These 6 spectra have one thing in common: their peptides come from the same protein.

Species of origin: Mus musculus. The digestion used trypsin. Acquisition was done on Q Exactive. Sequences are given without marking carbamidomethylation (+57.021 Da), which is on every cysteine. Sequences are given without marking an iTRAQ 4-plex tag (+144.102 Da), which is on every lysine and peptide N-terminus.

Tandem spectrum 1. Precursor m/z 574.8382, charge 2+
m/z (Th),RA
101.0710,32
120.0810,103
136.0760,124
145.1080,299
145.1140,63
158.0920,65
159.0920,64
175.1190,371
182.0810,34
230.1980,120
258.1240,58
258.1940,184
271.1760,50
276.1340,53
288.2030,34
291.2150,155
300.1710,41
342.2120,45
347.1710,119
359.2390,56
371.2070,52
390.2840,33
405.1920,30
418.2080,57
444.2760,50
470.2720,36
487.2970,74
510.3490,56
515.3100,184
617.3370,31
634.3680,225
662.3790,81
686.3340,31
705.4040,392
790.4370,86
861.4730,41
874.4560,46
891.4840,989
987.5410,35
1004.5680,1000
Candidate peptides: {"LWAFQALR": "very high, 99%"}
Matched peaks: 101.0710 = immonium Q, 120.0810 = immonium F, 145.1080 = tag ion, 158.0920 = y1-NH3, 159.0920 = immonium W, 175.1190 = y1, 230.1980 = a1, 258.1240 = WA internal, 258.1940 = b1, 271.1760 = y2-NH3, 276.1340 = FQ internal, 288.2030 = y2, 342.2120 = y3-NH3, 347.1710 = AFQ internal, 359.2390 = y3, 405.1920 = WAF internal, 418.2080 = AFQA internal, 444.2760 = b2, 470.2720 = y4-NH3, 487.2970 = y4, 515.3100 = b3, 617.3370 = y5-NH3, 634.3680 = y5, 662.3790 = b4, 705.4040 = y6, 790.4370 = b5, 861.4730 = b6, 874.4560 = y7-NH3, 891.4840 = y7

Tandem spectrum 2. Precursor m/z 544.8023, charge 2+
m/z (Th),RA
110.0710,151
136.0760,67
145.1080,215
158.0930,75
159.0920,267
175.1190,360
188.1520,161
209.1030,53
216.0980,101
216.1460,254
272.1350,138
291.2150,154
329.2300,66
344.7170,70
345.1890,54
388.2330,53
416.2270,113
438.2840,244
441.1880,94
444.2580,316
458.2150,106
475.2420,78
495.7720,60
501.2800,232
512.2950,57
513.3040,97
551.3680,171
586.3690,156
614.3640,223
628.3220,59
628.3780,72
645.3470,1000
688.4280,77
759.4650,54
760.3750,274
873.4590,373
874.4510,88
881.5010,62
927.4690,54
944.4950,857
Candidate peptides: {"ALDGLWNR": "very high, 99%"}
Matched peaks: 145.1080 = tag ion, 158.0930 = y1-NH3, 159.0920 = immonium W, 175.1190 = y1, 188.1520 = a1, 216.1460 = b1, 272.1350 = y2-NH3, 329.2300 = b2, 444.2580 = b3, 458.2150 = y3-NH3, 475.2420 = y3, 501.2800 = b4, 586.3690 = a5, 614.3640 = b5, 628.3220 = y5-NH3, 645.3470 = y5, 760.3750 = y6, 873.4590 = y7

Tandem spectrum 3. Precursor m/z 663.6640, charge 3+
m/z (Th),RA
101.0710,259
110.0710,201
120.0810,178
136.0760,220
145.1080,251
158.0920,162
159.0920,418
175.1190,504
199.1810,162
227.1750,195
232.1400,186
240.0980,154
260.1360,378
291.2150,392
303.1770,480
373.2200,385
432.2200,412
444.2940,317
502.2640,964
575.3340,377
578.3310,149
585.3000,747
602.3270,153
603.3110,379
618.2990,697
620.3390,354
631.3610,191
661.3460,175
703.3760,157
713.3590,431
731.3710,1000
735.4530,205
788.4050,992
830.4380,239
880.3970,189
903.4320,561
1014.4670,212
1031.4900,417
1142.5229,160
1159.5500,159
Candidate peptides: {"DIETQVQQDGLWEAGR": "very high, 99%"}
Matched peaks: 101.0710 = immonium Q, 145.1080 = tag ion, 158.0920 = y1-NH3, 159.0920 = immonium W, 175.1190 = y1, 232.1400 = y2, 260.1360 = b1, 303.1770 = y3, 373.2200 = b2, 432.2200 = y4, 502.2640 = b3, 585.3000 = b4-H2O, 603.3110 = b4, 618.2990 = y5, 703.3760 = a5, 713.3590 = b5-H2O, 731.3710 = b5, 788.4050 = y7, 830.4380 = b6, 903.4320 = y8, 1014.4670 = y9-NH3, 1031.4900 = y9, 1142.5229 = y10-NH3, 1159.5500 = y10

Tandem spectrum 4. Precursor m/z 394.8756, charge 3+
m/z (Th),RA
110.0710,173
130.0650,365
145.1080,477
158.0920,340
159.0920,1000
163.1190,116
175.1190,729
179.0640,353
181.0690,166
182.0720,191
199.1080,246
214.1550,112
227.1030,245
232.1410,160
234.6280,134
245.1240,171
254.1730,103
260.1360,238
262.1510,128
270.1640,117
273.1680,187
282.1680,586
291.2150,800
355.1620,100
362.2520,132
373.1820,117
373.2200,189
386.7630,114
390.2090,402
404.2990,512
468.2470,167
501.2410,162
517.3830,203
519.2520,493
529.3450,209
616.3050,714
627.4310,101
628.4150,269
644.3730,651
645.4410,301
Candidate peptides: {"HWVPEQSR": "very high, 99%"}
Matched peaks: 110.0710 = immonium H, 145.1080 = tag ion, 158.0920 = y1-NH3, 159.0920 = immonium W, 175.1190 = y1, 199.1080 = PE-CO internal, 227.1030 = PE internal, 234.6280 = b2²⁺, 245.1240 = y2-NH3, 254.1730 = a1, 262.1510 = y2, 282.1680 = b1, 355.1620 = PEQ internal, 373.1820 = y3-NH3, 390.2090 = y3, 468.2470 = b2, 501.2410 = y4-H2O, 519.2520 = y4, 616.3050 = y5

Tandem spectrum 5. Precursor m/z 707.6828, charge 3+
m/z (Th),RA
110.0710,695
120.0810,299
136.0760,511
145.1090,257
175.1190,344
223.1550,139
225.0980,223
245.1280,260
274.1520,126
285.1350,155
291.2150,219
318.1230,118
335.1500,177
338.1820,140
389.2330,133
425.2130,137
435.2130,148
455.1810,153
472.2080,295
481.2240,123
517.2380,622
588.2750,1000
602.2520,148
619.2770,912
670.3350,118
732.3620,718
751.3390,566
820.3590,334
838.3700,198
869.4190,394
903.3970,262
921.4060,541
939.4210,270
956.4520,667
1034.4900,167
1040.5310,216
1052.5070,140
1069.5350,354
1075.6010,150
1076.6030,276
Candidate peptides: {"EQDAYSTLLSHIFHCR": "very high, 99%"}
Matched peaks: 110.0710 = immonium H, 120.0810 = immonium F, 136.0760 = immonium Y, 145.1090 = tag ion, 175.1190 = y1, 225.0980 = SH internal, 274.1520 = b1, 285.1350 = FH internal, 318.1230 = y2-NH3, 335.1500 = y2, 338.1820 = LSH internal, 435.2130 = y6²⁺, 455.1810 = y3-NH3, 472.2080 = y3, 517.2380 = b3, 588.2750 = b4, 602.2520 = y4-NH3, 619.2770 = y4, 732.3620 = y5, 751.3390 = b5, 820.3590 = b6-H2O, 838.3700 = b6, 869.4190 = y6, 921.4060 = b7-H2O, 939.4210 = b7, 956.4520 = y7, 1034.4900 = b8-H2O, 1052.5070 = b8, 1069.5350 = y8

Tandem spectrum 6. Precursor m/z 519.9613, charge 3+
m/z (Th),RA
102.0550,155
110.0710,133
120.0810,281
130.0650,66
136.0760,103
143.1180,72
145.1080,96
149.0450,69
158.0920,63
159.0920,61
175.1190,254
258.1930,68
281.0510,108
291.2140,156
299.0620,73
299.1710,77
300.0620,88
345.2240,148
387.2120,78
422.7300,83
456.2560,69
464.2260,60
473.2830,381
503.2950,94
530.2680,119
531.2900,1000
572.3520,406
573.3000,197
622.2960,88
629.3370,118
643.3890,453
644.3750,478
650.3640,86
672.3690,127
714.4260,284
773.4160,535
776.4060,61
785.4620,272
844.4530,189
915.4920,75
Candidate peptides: {"LASDIEAAAVQAVR": "very high, 99%"}
Matched peaks: 102.0550 = immonium E, 145.1080 = tag ion, 158.0920 = y1-NH3, 175.1190 = y1, 258.1930 = b1, 299.1710 = AVQ internal, 345.2240 = y3, 456.2560 = y4-NH3, 473.2830 = y4, 503.2950 = a4, 531.2900 = b4, 572.3520 = y5, 643.3890 = y6, 644.3750 = b5, 714.4260 = y7, 773.4160 = b6, 785.4620 = y8, 844.4530 = b7, 915.4920 = b8

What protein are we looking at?
GDH/6PGL endoplasmic bifunctional protein (H6pd, Q8CFX1).

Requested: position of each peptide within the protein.
DIETQVQQDGLWEAGR (120-135), ALDGLWNR (221-228), LWAFQALR (291-298), HWVPEQSR (382-389), EQDAYSTLLSHIFHCR (452-467), LASDIEAAAVQAVR (565-578).

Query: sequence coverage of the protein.
Covered residues: 70/789 (9%).